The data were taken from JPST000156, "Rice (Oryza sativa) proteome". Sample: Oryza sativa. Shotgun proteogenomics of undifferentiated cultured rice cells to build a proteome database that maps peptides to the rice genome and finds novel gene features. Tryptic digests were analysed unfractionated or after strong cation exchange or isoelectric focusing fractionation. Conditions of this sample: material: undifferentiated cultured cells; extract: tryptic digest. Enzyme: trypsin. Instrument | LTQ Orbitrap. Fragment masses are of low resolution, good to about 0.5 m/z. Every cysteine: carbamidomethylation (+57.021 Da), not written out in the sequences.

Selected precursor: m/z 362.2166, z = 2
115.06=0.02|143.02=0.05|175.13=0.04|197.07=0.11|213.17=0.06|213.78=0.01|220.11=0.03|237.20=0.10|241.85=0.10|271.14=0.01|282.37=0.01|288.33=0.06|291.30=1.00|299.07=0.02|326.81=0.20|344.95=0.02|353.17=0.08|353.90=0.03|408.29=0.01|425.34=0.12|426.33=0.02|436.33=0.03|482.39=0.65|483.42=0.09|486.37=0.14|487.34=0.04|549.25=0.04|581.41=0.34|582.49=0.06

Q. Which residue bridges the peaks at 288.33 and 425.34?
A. The gap comes to 137.01. The residue that fits is histidine (H), residue mass 137.06.

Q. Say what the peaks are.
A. 175.13 -> y1 +R | 288.33 -> y2 +L | 425.34 -> y3 +H | 482.39 -> y4 +G | 241.85 -> y4^2+ | 581.41 -> y5 +V | 291.30 -> y5^2+ | 326.81 -> y6^2+ +A | 143.02 -> b2 +AA | 436.33 -> b5 +VGH | 549.25 -> b6 +L | 115.06 -> a2 | 353.17 -> prec-18^2+ | 426.33 -> y3 M+1 | 483.42 -> y4 M+1 | 582.49 -> y5 M+1

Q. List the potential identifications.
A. AAVGHLR - confident

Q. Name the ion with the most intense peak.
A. The signal at m/z 291.30 corresponds to y5^2+, namely the last 5 residues (VGHLR), charge 2+.